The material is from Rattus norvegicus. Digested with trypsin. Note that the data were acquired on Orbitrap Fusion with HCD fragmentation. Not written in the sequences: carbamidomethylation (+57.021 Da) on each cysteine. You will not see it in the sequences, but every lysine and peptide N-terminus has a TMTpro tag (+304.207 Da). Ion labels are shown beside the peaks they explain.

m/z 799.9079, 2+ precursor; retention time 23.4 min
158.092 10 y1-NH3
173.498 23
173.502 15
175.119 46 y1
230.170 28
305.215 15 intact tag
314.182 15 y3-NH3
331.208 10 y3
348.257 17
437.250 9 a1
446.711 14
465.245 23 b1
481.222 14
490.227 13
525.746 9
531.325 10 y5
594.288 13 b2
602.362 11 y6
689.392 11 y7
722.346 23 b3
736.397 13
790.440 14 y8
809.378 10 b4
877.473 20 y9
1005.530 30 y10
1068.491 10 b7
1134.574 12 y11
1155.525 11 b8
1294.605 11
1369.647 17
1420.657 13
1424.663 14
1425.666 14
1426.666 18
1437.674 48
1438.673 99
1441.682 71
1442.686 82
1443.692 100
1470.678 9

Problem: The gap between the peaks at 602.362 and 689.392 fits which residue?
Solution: The spacing of 87.030 matches serine (S), whose residue mass is 87.032.

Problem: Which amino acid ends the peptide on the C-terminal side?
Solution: R (arginine).

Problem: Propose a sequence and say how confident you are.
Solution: CEQSTSASLGVR
Posterior probability: 0.99